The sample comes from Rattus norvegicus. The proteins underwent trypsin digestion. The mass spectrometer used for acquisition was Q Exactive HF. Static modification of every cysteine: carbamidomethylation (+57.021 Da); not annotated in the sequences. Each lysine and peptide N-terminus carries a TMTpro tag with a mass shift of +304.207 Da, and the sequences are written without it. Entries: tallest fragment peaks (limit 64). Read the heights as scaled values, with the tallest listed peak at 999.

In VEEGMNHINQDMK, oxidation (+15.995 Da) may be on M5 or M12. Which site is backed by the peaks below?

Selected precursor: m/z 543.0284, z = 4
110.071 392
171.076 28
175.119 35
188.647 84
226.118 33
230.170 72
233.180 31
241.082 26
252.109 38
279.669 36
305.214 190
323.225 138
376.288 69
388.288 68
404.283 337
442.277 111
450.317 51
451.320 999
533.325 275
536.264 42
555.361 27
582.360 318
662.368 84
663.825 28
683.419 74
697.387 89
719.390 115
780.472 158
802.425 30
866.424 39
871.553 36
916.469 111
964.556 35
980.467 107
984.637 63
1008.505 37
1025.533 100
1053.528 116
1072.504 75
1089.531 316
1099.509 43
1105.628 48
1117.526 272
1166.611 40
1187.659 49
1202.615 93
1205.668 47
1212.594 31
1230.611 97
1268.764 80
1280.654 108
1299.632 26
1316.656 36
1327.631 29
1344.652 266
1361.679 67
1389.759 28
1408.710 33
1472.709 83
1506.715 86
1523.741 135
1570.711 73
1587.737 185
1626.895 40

Localized to M5: VEEGM[Oxidation]NHINQDMK. Supporting ion data: y(2)+ at 582.360, b(7)+ at 1117.526 and b(9)+ at 1344.652. Fit: M5, not M12.

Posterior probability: 99%
Fragment ions: 110.071 is immonium H, 252.109 is int(NH), 305.214 is tag ion, 376.288 is a(1)+, 404.283 is b(1)+, 451.320 is y(1)+, 533.325 is b(2)+, 582.360 is y(2)+, 662.368 is b(3)+, 663.825 is b(9)-H2O++, 697.387 is y(3)+, 719.390 is b(4)+, 802.425 is b(5)-CH4SO+, 866.424 is b(5)+, 916.469 is b(6)-CH4SO+, 980.467 is b(6)+, 1053.528 is b(7)-CH4SO+, 1089.531 is a(7)+, 1099.509 is b(7)-H2O+, 1117.526 is b(7)+, 1166.611 is b(8)-CH4SO+, 1202.615 is a(8)+, 1212.594 is b(8)-H2O+, 1230.611 is b(8)+, 1280.654 is b(9)-CH4SO+, 1316.656 is a(9)+, 1327.631 is b(9)-NH3+, 1344.652 is b(9)+, 1408.710 is b(10)-CH4SO+, 1472.709 is b(10)+, 1523.741 is b(11)-CH4SO+, 1570.711 is b(11)-NH3+, 1587.737 is b(11)+